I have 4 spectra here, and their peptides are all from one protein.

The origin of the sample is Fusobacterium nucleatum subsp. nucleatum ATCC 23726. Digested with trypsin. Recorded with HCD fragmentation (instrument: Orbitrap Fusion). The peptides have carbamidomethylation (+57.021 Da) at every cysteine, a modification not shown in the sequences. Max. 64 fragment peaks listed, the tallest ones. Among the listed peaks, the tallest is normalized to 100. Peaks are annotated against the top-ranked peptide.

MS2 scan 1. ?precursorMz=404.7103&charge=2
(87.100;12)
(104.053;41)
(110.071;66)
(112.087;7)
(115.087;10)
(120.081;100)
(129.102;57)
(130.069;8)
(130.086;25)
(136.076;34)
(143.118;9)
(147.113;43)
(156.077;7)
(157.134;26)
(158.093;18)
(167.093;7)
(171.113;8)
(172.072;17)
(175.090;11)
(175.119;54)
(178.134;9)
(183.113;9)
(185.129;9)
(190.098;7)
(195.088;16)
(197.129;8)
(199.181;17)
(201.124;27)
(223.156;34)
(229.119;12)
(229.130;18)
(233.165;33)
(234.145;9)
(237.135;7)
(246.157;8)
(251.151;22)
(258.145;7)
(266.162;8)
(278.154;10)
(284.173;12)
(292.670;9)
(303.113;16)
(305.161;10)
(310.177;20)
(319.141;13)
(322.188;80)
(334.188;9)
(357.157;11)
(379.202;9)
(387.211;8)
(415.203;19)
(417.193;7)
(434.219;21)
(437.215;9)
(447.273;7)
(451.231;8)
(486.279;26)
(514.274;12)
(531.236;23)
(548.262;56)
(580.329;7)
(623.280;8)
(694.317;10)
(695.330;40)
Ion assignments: 175.119 -> y1, 246.157 -> y2, 434.219 -> y4, 548.262 -> y5, 695.330 -> y6, 158.093 -> y1-NH3, 229.130 -> y2-NH3, 417.193 -> y4-NH3, 531.236 -> y5-NH3, 415.203 -> b4-NH3, 233.165 -> a2, 303.113 -> int. NGM, 319.141 -> int. FNG, 104.053 -> imm(M), 112.087 -> imm(R-NH3), 120.081 -> imm(F)
Candidate: IFNGMAR
Estimated confidence: 0.99

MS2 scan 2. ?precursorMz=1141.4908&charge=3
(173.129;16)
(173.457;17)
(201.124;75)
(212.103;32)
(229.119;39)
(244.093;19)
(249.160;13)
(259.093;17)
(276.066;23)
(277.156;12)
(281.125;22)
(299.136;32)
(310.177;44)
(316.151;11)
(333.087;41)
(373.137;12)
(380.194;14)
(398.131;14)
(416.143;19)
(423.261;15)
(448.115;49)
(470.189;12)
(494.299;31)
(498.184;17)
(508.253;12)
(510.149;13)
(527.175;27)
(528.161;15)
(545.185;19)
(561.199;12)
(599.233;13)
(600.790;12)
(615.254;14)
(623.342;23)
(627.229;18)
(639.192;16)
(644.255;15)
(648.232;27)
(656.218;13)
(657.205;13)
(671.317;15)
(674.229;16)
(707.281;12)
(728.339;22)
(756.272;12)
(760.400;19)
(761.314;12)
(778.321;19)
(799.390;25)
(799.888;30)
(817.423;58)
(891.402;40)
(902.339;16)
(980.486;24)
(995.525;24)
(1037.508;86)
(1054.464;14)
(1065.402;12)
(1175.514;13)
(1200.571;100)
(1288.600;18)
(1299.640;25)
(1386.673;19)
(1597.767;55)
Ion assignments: 310.177 -> y2, 423.261 -> y3, 494.299 -> y4, 623.342 -> y5, 760.400 -> y6, 817.423 -> y7, 980.486 -> y8, 1037.508 -> y9, 1200.571 -> y10, 600.790 -> y10++, 1299.640 -> y11, 1386.673 -> y12, 1597.767 -> y14, 799.390 -> y14++, 229.119 -> b2, 644.255 -> b6, 902.339 -> b8, 1065.402 -> b9, 498.184 -> b5-NH3, 627.229 -> b6-NH3, 756.272 -> b7-NH3, 201.124 -> a2, 212.103 -> int. PN, 244.093 -> int. NE, 249.160 -> int. YL-CO, 259.093 -> int. EE, 276.066 -> int. DC, 277.156 -> int. YL, 281.125 -> int. PNS-H2O, 299.136 -> int. PNS, 316.151 -> int. SID, 333.087 -> int. DCG, 373.137 -> int. NEE, 416.143 -> int. EGDN, 448.115 -> int. DCGD, 799.888 -> y14++ M+1
Candidate: VEGDNEEEYLSIDCGDPNSVYGYGHEALYK
Estimated confidence: 0.99

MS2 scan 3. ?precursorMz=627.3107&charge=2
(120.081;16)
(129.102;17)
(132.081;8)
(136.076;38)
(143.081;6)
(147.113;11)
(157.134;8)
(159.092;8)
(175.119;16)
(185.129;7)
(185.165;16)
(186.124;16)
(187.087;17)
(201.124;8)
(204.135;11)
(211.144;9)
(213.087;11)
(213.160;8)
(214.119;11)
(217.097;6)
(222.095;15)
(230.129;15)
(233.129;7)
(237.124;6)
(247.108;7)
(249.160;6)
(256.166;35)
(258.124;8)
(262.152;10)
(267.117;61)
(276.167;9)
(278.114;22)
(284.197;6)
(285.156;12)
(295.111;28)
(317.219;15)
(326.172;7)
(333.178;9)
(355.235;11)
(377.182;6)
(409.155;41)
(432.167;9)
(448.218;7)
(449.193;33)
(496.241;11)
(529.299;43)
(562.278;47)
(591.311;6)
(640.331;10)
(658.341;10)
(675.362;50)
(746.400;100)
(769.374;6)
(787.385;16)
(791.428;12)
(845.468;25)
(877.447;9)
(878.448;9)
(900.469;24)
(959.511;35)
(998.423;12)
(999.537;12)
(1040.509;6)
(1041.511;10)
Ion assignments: 175.119 -> y1, 449.193 -> y4, 562.278 -> y5, 675.362 -> y6, 746.400 -> y7, 845.468 -> y8, 959.511 -> y9, 295.111 -> b2, 409.155 -> b3, 432.167 -> y4-NH3, 658.341 -> y6-NH3, 267.117 -> a2, 157.134 -> int. AI-CO, 185.129 -> int. AI, 186.124 -> int. NV-CO, 214.119 -> int. NV, 278.114 -> int. YN, 284.197 -> int. VAI, 285.156 -> int. NVA, 355.235 -> int. AIIG, 377.182 -> int. YNV, 448.218 -> int. YNVA, 136.076 -> imm(Y)
Candidate: MYNVAIIGCGR
Estimated confidence: 0.99

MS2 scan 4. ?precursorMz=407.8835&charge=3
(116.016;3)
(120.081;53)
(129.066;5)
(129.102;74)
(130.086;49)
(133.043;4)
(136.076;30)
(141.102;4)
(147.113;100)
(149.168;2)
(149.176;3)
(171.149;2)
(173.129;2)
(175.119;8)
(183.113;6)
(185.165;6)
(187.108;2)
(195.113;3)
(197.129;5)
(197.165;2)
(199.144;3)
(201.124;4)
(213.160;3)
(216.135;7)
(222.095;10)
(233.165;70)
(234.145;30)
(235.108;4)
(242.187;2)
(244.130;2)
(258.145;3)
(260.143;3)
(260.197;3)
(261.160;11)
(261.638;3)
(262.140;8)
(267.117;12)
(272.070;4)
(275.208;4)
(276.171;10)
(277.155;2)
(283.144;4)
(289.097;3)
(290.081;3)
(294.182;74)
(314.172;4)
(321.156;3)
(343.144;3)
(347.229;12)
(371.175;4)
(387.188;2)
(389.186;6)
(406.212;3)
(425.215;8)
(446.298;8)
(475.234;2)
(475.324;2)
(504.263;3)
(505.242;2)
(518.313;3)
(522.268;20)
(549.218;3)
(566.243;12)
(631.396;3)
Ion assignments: 147.113 -> y1, 234.145 -> y2, 347.229 -> y3, 446.298 -> y4, 260.143 -> b2, 389.186 -> b3, 549.218 -> b4, 129.102 -> y1-H2O, 130.086 -> y1-NH3, 216.135 -> y2-H2O, 371.175 -> b3-H2O, 133.043 -> imm(C(cam))
Candidate: KMECQVVLSK
Estimated confidence: 0.99

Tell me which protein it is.
Oxidoreductase, NAD-binding domain protein (wlbA, D5RFG6).

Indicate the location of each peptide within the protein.
MYNVAIIGCGR (1-11), KMECQVVLSK (50-59), IFNGMAR (152-158), VEGDNEEEYLSIDCGDPNSVYGYGHEALYK (276-305).

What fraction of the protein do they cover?
Coverage by residue: 58 of 359 (16%).